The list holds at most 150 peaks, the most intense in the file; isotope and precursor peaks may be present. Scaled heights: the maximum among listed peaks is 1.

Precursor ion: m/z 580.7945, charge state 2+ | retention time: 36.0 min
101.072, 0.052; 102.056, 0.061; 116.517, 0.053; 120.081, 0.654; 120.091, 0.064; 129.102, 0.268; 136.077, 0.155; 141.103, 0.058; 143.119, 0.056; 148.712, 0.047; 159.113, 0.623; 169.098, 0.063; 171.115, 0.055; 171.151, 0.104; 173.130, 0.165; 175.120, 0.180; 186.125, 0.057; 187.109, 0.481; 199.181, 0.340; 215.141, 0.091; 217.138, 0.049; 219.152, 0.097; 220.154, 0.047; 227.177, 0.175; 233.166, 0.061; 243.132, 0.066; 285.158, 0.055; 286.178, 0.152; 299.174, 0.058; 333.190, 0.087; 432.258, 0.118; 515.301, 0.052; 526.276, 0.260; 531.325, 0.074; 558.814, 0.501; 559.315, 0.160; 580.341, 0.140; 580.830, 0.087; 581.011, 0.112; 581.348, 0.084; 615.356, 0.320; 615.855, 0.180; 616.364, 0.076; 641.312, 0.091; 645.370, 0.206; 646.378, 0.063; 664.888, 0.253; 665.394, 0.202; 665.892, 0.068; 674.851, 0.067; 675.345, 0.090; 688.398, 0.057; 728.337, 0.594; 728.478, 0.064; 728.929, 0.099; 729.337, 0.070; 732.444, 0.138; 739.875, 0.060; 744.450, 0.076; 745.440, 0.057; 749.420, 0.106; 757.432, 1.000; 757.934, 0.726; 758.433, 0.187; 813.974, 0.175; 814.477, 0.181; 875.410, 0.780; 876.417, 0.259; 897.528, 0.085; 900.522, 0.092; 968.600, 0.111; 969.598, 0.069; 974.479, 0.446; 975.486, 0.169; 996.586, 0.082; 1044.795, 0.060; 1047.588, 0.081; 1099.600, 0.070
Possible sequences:
1. SVVFSDFFGR, confident, 99%
Chemical formula: C55H77N13O15
Monoisotopic mass: 1159.5662 Da
Precursor error: +7.1 ppm
Cleavages seen: 6 of 9
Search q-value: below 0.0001
From protein: Actin-like ATPase involved in cell division (DEACI_1911, A0A8S0XWT7)
Residues: 271-280
Order taken from the database: S1-V2, F7-G9
Assignments: 875.410 [y7]; 120.081 [imm F]; 159.113 [a2]; 728.337 [y6]; 187.109 [b2]; 974.479 [y8]; 526.276 [y4]; 876.417 [y7+i]; 175.120 [y1]; 975.486 [y8+i]; 286.178 [b3]; 641.312 [y5]; 729.337 [y6+i]; 169.098 [b2-H2O]

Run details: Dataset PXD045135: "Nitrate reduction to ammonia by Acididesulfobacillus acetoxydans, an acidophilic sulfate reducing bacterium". The sample material stems from Acididesulfobacillus acetoxydans. Experimental condition: strain: DSM 29876; material: cells; medium: anoxic basal medium with glycerol and yeast extract; time: mid-exponential phase; treatment: nitrate as electron acceptor (20 mM nitrate). The enzyme used for digestion was trypsin. Spectra were recorded on Orbitrap Exploris 480 using HCD fragmentation.